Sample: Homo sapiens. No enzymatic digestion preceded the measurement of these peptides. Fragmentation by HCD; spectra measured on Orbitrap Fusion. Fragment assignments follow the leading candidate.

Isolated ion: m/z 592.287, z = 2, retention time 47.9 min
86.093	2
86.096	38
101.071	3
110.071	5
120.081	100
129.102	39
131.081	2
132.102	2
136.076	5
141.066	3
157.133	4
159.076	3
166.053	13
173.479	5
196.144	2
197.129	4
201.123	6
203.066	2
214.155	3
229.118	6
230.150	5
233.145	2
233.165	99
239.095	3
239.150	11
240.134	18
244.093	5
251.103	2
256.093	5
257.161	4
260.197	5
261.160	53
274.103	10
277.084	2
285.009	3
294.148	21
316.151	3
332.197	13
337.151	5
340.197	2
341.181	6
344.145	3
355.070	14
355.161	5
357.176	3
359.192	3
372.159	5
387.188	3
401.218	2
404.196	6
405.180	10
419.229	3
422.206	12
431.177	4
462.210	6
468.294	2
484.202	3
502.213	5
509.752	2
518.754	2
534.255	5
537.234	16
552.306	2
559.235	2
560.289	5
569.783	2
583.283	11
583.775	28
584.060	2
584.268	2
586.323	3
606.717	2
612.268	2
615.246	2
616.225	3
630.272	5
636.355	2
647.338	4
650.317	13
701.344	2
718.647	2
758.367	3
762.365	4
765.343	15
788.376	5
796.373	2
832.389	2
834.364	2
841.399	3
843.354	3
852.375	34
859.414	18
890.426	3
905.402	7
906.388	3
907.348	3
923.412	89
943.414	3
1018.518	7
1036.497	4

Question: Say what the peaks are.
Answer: 166.053 (y1 +M[+15.9949]), 294.148 (y2 +K), 422.206 (y3 +Q), 537.234 (y4 +D), 650.317 (y5 +L), 765.343 (y6 +D), 852.375 (y7 +S), 923.412 (y8 +A), 462.210 (y8(2+)), 1036.497 (y9 +L), 518.754 (y9(2+)), 261.160 (b2 +FL), 332.197 (b3 +A), 419.229 (b4 +S), 534.255 (b5 +D), 647.338 (b6 +L), 762.365 (b7 +D), 890.426 (b8 +Q), 1018.518 (b9 +K), 230.150 (y2-64), 404.196 (y3-18), 405.180 (y3-17), 586.323 (y5-64), 701.344 (y6-64), 788.376 (y7-64), 834.364 (y7-18), 859.414 (y8-64), 905.402 (y8-18), 906.388 (y8-17), 509.752 (y9-18(2+)), 401.218 (b4-18), 233.165 (a2), 560.289 (p-64(2+)), 583.283 (p-18(2+)), 583.775 (p-17(2+)), 131.081 (int. AS-28), 141.066 (int. AS-18), 159.076 (int. AS), 201.123 (int. DL-28), 203.066 (int. SD), 229.118 (int. DL), 244.093 (int. DQ), 256.093 (int. ASD-18), 257.161 (int. QK), 274.103 (int. ASD), 316.151 (int. SDL), 344.145 (int. DLD), 357.176 (int. LDQ), 387.188 (int. LASD), 431.177 (int. SDLD), 86.096 (imm L/I), 101.071 (imm Q), 120.081 (imm F)

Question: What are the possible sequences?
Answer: FLASDLDQKM[+15.9949] (confidence 0.99)

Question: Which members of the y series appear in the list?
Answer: y1, y2, y3, y4, y5, y6, y7, y8 and y9.

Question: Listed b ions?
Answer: b2, b3, b4, b5, b6, b7, b8 and b9.